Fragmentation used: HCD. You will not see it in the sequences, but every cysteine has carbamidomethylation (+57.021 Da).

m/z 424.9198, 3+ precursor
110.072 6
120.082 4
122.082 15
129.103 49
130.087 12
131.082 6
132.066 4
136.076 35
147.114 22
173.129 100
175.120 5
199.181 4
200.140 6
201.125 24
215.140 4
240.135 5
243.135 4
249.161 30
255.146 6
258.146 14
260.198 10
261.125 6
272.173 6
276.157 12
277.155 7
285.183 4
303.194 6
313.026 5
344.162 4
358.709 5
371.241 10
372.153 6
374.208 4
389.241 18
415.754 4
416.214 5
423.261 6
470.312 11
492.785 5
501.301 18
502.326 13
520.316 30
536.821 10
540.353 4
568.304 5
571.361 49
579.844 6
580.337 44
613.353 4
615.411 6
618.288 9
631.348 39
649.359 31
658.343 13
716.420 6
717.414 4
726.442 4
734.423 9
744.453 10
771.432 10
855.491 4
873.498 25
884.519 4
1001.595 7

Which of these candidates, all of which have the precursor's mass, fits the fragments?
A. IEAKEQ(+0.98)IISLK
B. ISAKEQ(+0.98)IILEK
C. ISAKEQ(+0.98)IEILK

Option B. Series b and y, matched ions: 4 for A, 15 for B and 13 for C.

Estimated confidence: almost certain
Marked peaks: 129.10: y1-H2O, 130.09: y1-NH3, 147.11: y1, 173.13: a2, 200.14: int AK, 201.13: b2, 215.14: int Q(+0.98)I-CO, 243.14: int Q(+0.98)I, 258.15: y2-H2O, 276.16: y2, 389.24: y3, 416.21: int SAKE, 492.79: y8-NH3++, 501.30: y8++, 502.33: y4, 536.82: y9++, 580.34: y10++, 615.41: y5, 658.34: b6, 726.44: y6-H2O, 744.45: y6, 771.43: b7, 855.49: y7-H2O, 873.50: y7, 884.52: b8, 1001.60: y8